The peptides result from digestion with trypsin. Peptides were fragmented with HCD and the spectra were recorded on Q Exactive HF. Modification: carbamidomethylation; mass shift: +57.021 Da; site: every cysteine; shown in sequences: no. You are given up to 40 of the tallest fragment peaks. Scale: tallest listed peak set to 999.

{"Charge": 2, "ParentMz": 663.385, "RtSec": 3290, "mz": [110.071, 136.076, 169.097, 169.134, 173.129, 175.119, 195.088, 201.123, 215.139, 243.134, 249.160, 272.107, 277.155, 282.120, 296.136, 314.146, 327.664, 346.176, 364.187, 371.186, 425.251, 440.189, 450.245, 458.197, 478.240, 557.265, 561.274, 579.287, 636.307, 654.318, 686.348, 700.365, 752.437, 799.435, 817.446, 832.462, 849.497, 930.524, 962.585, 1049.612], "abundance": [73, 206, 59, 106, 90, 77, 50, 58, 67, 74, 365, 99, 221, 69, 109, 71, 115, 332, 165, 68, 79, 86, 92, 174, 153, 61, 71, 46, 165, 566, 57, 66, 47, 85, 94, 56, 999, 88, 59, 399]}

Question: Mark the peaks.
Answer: 175.119 [y_1 +R]; 752.437 [y_6]; 849.497 [y_7 +P]; 425.251 [y_7++]; 962.585 [y_8 +I]; 1049.612 [y_9 +S]; 277.155 [b_2 +YL]; 364.187 [b_3 +S]; 832.462 [y_7-NH3]; 346.176 [b_3-H2O]; 249.160 [a_2]; 169.097 [int. PA]; 173.129 [int. LS-CO]; 201.123 [int. LS]; 136.076 [imm Y]

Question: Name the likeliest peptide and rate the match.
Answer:
- YLSIPAVFFLR - 0.99

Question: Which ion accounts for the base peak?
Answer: You are looking at y_7 at m/z 849.497, which corresponds to the last 7 residues (PAVFFLR), charge 1+.

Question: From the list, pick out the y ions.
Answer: y1, y6, y7, y8 and y9.

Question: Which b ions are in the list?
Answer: b2 and b3.